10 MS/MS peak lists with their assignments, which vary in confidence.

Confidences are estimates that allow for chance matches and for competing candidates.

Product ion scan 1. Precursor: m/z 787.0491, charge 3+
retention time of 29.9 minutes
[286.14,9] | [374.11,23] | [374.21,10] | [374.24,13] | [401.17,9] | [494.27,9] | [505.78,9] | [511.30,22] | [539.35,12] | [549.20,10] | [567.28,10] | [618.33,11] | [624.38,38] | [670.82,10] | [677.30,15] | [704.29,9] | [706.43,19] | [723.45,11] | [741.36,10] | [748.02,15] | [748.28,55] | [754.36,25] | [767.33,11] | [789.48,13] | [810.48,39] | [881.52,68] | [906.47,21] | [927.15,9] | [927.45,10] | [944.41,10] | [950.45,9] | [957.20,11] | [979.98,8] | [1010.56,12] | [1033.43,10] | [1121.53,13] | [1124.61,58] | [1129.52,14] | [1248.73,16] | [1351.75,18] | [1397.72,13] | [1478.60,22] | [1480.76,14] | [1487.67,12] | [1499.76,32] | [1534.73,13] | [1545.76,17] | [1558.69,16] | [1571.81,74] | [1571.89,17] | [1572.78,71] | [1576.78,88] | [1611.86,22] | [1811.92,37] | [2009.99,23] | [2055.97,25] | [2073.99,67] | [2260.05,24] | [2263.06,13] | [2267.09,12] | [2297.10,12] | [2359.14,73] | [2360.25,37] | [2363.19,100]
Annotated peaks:
| m/z | ion |
|---|---|
| 374.24 | y3 |
| 511.30 | y4 |
| 624.38 | y5 |
| 723.45 | y6 |
| 810.48 | y7 |
| 881.52 | y8 |
| 1010.56 | y9 |
| 505.78 | y9²⁺ |
| 1124.61 | y10 |
| 1397.72 | y12 |
| 1611.86 | y14 |
| 1811.92 | y16 |
| 906.47 | y16²⁺ |
| 979.98 | y17²⁺ |
| 2073.99 | y18 |
| 286.14 | b2 |
| 401.17 | b3 |
| 748.28 | b6 |
| 1478.60 | b12 |
| 494.27 | y4-NH3 |
| 706.43 | y6-NH3 |
| 1480.76 | y13-H2O |
| 2009.99 | y18-CH4SO |
| 2055.97 | y18-H2O |
| 944.41 | b8-H2O |
Peptide call: [Carbamidomethyl]-VEDM[Oxidation]AELTC[Carbamidomethyl]LNEASVLHNLK
Confidence: 70%
Also possible: VE[Carbamidomethyl]DM[Oxidation]AELTC[Carbamidomethyl]LNEASVLHNLK, 15%; other, 15%

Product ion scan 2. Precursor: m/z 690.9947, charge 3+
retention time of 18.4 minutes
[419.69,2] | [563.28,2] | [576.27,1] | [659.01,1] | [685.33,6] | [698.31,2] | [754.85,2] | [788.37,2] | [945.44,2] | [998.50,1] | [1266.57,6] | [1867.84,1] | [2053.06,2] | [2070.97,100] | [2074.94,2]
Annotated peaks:
| m/z | ion |
|---|---|
| 563.28 | y6 |
| 419.69 | b7²⁺ |
| 576.27 | b10²⁺ |
| 1266.57 | b11 |
| 698.31 | b12²⁺ |
| 754.85 | b13²⁺ |
| 1867.84 | b17 |
| 788.37 | y8-NH3 |
| 685.33 | prec-NH3³⁺ |
| 2070.97 | prec |
Peptide call: QAQQERD[Dehydrated]ELADEIANSSGK
Confidence: 15%
Also possible: QAQQE[Dehydrated]RDELADEIANSSGK, 10%; other, 75%

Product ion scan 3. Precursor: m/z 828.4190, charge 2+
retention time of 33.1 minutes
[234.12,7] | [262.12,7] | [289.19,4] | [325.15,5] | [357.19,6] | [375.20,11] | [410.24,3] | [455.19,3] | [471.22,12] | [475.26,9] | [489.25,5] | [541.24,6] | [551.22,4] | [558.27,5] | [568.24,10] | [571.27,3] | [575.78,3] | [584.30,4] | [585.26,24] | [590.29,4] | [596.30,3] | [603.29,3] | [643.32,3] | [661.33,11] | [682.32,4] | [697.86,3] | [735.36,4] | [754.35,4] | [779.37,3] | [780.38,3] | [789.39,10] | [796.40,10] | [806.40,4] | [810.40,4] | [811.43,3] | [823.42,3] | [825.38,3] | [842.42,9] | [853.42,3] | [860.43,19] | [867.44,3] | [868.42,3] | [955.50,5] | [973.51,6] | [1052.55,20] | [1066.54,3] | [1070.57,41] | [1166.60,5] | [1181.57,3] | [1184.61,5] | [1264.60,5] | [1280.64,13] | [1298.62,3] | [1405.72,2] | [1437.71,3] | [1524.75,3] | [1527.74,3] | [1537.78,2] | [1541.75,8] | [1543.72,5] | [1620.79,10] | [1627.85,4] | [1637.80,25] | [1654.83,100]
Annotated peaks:
| m/z | ion |
|---|---|
| 289.19 | y3 |
| 475.26 | y4 |
| 590.29 | y5 |
| 661.33 | y6 |
| 789.39 | y7 |
| 860.43 | y8 |
| 973.51 | y9 |
| 1070.57 | y10 |
| 1184.61 | y11 |
| 697.86 | y13²⁺ |
| 1541.75 | y14 |
| 262.12 | b2 |
| 375.20 | b3 |
| 796.40 | b7 |
| 867.44 | b8 |
| 1066.54 | b10 |
| 1181.57 | b11 |
| 643.32 | y6-H2O |
| 842.42 | y8-H2O |
| 955.50 | y9-H2O |
| 1052.55 | y10-H2O |
| 1166.60 | y11-H2O |
| 584.30 | y11-NH3²⁺ |
| 1264.60 | y12-NH3 |
| 1524.75 | y14-NH3 |
| 357.19 | b3-H2O |
| 455.19 | b4-NH3 |
| 568.24 | b5-H2O |
| 779.37 | b7-NH3 |
| 234.12 | a2 |
| 325.15 | int. IN[Ammonia-loss]N |
| 410.24 | int. PLAQ |
| 596.30 | int. PLAQAD |
Peptide call: NFIN[Ammonia-loss]NPLAQADWAAK
Confidence: 70%
Also possible: other, 30%

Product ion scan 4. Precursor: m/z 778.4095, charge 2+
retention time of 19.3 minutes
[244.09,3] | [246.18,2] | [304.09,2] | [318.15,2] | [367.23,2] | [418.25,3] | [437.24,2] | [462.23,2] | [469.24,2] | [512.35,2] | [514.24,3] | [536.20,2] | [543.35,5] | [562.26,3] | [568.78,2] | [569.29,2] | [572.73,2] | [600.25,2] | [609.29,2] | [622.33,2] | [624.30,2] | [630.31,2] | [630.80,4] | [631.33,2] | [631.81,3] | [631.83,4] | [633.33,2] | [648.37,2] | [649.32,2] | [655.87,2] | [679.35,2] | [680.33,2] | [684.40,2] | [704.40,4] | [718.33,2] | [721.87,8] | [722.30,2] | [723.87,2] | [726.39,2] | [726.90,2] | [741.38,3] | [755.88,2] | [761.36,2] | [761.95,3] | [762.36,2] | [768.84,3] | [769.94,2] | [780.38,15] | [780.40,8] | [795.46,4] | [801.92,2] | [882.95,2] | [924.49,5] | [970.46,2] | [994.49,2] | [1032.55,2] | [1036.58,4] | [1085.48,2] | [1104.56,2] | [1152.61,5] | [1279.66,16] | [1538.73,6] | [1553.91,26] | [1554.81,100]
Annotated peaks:
| m/z | ion |
|---|---|
| 543.35 | y5 |
| 1036.58 | y9 |
| 1279.66 | y11 |
| 721.87 | y12²⁺ |
| 633.33 | b5 |
| 631.33 | y11-H2O²⁺ |
| 631.81 | y11-NH3²⁺ |
Peptide call: IYQDLENHPSVLK
Confidence: 85%
Also possible: other, 15%
Peptide ends: one end was not made by the enzyme

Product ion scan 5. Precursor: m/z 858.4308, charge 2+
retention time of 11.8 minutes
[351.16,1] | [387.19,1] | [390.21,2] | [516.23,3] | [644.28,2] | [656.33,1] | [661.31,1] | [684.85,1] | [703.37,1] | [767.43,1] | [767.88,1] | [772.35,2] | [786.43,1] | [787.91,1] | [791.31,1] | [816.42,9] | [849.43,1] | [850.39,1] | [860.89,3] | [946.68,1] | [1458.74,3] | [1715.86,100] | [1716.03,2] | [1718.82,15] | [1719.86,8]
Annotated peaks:
| m/z | ion |
|---|---|
| 390.21 | y3 |
| 816.42 | y7 |
| 1458.74 | y12 |
| 387.19 | b3 |
| 516.23 | b4 |
| 644.28 | b5 |
| 772.35 | b6 |
| 656.33 | y11-H2O²⁺ |
| 849.43 | prec-H2O²⁺ |
| 1715.86 | prec |
Peptide call: [Carbamidomethyl]-SIEEQQKPLTDSQR
Confidence: 65%
Also possible: other, 35%

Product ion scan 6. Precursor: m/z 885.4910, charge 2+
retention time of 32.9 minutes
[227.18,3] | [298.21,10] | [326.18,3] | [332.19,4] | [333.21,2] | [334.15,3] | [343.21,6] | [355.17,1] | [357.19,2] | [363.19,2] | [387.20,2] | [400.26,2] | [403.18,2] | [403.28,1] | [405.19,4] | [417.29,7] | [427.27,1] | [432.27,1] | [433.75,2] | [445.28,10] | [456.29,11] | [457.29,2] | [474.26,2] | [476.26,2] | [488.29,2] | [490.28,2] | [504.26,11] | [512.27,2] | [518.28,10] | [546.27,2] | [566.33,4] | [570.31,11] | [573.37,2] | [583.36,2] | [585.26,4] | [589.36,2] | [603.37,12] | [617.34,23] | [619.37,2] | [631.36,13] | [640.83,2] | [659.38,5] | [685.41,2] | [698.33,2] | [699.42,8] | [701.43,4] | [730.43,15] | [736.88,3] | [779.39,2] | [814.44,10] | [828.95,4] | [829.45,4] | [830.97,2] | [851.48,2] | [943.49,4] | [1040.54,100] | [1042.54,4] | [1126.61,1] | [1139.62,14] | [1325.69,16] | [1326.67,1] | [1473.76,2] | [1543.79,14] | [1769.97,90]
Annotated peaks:
| m/z | ion |
|---|---|
| 343.21 | y3 |
| 456.29 | y4 |
| 699.42 | y6 |
| 814.44 | y7 |
| 943.49 | y8 |
| 1040.54 | y9 |
| 1139.62 | y10 |
| 570.31 | y10²⁺ |
| 1325.69 | y11 |
| 736.88 | y12²⁺ |
| 1543.79 | y13 |
| 828.95 | y14²⁺ |
| 227.18 | b2 |
| 298.21 | b3 |
| 445.28 | b4 |
| 631.36 | b5 |
| 730.43 | b6 |
| 326.18 | y3-NH3 |
| 512.27 | y9-NH3²⁺ |
| 427.27 | b4-H2O |
| 417.29 | a4 |
| 603.37 | a5 |
| 1769.97 | prec |
| 334.15 | int. FW |
| 504.26 | int. AFWV |
| 518.28 | int. IAFW |
| 585.26 | int. PEDKD |
| 829.45 | y14²⁺ M+1 |
Peptide call: IIAFWVPEDKDIPAR
Confidence: 99%
Peptide ends: one end was not made by the enzyme

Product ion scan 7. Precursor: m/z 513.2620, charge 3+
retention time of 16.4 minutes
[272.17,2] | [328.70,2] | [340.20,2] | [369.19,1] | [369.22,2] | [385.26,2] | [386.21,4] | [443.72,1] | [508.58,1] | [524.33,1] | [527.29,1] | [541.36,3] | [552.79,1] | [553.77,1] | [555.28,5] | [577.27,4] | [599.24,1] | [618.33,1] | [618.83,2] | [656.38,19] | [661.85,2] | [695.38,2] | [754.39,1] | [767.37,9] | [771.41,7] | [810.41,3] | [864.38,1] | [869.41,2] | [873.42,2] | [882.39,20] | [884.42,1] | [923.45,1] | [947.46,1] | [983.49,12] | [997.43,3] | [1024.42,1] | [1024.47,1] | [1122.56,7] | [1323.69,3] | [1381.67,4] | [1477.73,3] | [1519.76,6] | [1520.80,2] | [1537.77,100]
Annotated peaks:
| m/z | ion |
|---|---|
| 272.17 | y2 |
| 385.26 | y3 |
| 541.36 | y4 |
| 656.38 | y5 |
| 771.41 | y6 |
| 386.21 | y6²⁺ |
| 443.72 | y7²⁺ |
| 983.49 | y8 |
| 555.28 | b5 |
| 767.37 | b7 |
| 882.39 | b8 |
| 997.43 | b9 |
| 577.27 | b10²⁺ |
| 524.33 | y4-NH3 |
| 754.39 | y6-NH3 |
| 869.41 | y7-NH3 |
| 1122.56 | y9-NH3 |
| 618.33 | y10-NH3²⁺ |
| 661.85 | y11-NH3²⁺ |
| 864.38 | b8-H2O |
| 527.29 | a5 |
| 1537.77 | prec |
| 369.19 | int. RPD |
| 599.24 | int. PDDDR |
Peptide call: [Glu->pyro-Glu]-ESSLRPDDDRIPR
Confidence: 65%
Also possible: other, 35%

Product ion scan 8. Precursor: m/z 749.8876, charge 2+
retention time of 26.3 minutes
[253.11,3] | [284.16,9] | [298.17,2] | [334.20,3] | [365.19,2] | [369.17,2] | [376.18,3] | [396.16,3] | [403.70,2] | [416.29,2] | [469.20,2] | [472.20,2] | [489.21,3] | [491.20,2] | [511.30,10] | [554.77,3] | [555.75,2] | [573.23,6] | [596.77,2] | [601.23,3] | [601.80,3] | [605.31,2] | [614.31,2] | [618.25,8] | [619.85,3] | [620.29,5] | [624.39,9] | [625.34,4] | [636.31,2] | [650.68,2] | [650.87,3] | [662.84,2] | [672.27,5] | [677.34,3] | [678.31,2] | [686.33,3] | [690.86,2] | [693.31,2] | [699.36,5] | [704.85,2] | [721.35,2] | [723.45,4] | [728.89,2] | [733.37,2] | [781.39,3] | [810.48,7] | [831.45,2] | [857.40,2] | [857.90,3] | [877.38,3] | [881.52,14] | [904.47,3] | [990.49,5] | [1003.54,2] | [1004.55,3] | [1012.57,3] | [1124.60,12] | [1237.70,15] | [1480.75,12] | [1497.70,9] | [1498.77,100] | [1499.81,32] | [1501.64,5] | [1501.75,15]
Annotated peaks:
| m/z | ion |
|---|---|
| 511.30 | y4 |
| 624.39 | y5 |
| 723.45 | y6 |
| 810.48 | y7 |
| 881.52 | y8 |
| 1124.60 | y10 |
| 1237.70 | y11 |
| 699.36 | y12²⁺ |
| 489.21 | b4 |
| 618.25 | b5 |
| 620.29 | b11²⁺ |
| 690.86 | y12-NH3²⁺ |
| 601.23 | b5-NH3 |
| 672.27 | b6-NH3 |
| 857.40 | b8-H2O |
| 554.77 | b10-NH3²⁺ |
| 1498.77 | prec |
Peptide call: TC[Carbamidomethyl]LNEASVLHNLK
Confidence: 99%
Peptide ends: one end was not made by the enzyme

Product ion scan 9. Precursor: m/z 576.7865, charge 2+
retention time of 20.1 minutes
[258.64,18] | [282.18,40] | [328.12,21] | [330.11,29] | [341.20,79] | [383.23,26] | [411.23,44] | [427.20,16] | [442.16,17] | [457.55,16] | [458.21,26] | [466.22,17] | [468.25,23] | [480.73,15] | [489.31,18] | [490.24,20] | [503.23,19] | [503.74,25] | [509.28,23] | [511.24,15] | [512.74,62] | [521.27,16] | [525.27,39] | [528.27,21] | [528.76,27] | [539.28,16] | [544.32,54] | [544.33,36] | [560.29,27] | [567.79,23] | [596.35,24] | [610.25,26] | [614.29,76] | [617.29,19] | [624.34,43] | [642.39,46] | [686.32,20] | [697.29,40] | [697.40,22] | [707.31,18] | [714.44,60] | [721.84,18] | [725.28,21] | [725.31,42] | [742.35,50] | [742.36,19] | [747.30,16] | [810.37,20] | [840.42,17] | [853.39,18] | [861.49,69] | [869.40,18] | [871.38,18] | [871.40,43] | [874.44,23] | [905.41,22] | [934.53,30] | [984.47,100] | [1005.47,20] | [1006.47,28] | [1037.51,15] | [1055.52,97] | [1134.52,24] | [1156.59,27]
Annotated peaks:
| m/z | ion |
|---|---|
| 341.20 | y3 |
| 614.29 | y6 |
| 742.35 | y7 |
| 871.40 | y8 |
| 984.47 | y9 |
| 1055.52 | y10 |
| 528.27 | y10²⁺ |
| 282.18 | b3 |
| 411.23 | b4 |
| 539.28 | b5 |
| 869.40 | b9 |
| 1006.47 | b10 |
| 503.74 | b10²⁺ |
| 725.31 | y7-NH3 |
| 853.39 | y8-H2O |
| 427.20 | y8-H2O²⁺ |
| 1037.51 | y10-H2O |
| 521.27 | b5-H2O |
| 383.23 | a4 |
| 567.79 | prec-H2O²⁺ |
Peptide call: PALEQSADGHK
Confidence: 99%
Peptide ends: one end was not made by the enzyme

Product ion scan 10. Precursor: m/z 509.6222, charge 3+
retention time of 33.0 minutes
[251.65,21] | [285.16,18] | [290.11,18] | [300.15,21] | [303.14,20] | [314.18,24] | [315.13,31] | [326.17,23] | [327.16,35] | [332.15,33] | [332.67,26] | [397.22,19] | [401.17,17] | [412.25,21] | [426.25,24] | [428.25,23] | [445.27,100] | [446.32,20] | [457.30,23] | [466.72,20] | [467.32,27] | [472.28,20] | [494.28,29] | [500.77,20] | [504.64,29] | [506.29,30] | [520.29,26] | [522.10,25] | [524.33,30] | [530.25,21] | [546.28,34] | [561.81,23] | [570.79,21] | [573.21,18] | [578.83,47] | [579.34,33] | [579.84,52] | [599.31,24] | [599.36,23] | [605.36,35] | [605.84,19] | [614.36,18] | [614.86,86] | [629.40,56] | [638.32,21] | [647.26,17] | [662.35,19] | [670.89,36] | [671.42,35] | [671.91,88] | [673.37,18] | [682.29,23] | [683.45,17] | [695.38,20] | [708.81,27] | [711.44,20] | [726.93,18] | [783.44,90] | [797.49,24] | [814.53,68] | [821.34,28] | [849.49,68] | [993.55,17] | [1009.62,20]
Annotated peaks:
| m/z | ion |
|---|---|
| 445.27 | y4 |
| 629.40 | y6 |
| 457.30 | y8²⁺ |
| 578.83 | y10²⁺ |
| 614.36 | y11²⁺ |
| 670.89 | y12²⁺ |
| 300.15 | b3 |
| 314.18 | y3-H2O |
| 428.25 | y4-NH3 |
| 797.49 | y7-NH3 |
| 605.36 | y11-H2O²⁺ |
| 605.84 | y11-NH3²⁺ |
| 315.13 | int. ANE |
| 412.25 | int. LLQG |
Peptide call: GELANEVK[Carbamidomethyl]ALLQGK
Confidence: 30%
Also possible: GELANE[Carbamidomethyl]VKALLQGK, 5%; other, 65%

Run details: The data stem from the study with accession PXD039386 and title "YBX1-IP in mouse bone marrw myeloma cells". Sample species: Mus musculus. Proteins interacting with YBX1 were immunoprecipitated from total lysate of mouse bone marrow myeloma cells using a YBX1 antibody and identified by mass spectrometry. The digesting enzyme was trypsin. Mass spectrometer Q Exactive HF, fragmentation CID.